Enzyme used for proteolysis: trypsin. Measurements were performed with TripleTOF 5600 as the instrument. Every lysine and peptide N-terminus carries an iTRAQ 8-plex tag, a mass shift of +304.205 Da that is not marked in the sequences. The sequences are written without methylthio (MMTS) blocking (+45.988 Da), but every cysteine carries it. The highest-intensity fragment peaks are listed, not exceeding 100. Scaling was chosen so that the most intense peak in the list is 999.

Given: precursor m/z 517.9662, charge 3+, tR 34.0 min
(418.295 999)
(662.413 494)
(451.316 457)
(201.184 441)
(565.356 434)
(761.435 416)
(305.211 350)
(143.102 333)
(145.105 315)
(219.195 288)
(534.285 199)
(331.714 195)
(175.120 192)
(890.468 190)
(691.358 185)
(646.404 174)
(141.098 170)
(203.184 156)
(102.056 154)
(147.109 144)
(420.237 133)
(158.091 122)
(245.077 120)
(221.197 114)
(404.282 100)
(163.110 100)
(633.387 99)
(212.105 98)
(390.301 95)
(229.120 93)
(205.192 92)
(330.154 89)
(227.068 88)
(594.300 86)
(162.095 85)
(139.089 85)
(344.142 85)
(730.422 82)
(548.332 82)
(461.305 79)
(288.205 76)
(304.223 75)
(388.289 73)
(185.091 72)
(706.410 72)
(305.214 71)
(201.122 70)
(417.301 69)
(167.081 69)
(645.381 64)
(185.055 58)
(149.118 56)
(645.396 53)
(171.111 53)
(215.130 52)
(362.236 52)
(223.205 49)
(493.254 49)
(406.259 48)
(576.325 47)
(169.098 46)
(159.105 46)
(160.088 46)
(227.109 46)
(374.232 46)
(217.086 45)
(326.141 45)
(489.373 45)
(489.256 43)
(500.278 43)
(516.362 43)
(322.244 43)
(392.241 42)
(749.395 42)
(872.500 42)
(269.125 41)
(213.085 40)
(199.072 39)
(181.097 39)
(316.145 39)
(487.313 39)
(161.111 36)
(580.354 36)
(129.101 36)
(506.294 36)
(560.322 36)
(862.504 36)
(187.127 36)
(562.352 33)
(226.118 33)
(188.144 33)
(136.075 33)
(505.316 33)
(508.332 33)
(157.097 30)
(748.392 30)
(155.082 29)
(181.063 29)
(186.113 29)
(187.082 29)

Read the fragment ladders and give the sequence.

The precursor appears at m/z 517.9662 with charge 3+; its neutral mass is 1550.877 Da.

y series, read from the C-terminus, starting from water plus a proton (19.018):
y1 451.316: +432.298 = K(+304.21)
y2 565.356: +114.040 = N
y3 662.413: +97.057 = P
From the last y ion to the intact peptide (MH+): 889.47 = an open gap

b ions in order from the N-terminus, measured from a proton (1.007):
b1 418.295: +417.288 = L/I with the terminal +304.21
b3 646.404: +228.109 = a gap that may be D + L/I, or E + V, or M + P (this step gives no order)
b4 761.435: +115.031 = D
b5 890.468: +129.033 = E
Beyond the last b ion, up to the whole peptide (MH+, less water): 643.41 = an open gap

Sequence with mass gaps: L[228.109 Da]DEPNK. Each L may be isoleucine.

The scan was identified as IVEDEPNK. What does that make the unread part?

Gap 228.109 -> VE (228.111)
The whole peptide comes to 1550.877 Da, against 1550.877 measured.

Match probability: 0.99
Peak labels: b1 (418.295) | y3 (662.413) | y1 (451.316) | y2 (565.356) | b4 (761.435) | whole tag (305.211) | y3^2 (331.714) | b5 (890.468) | b3 (646.404) | imm. E (102.056) | a1 (390.301) | internal VED (344.142) | y2-17 (548.332) | y3-17 (645.381) | a2 (489.373)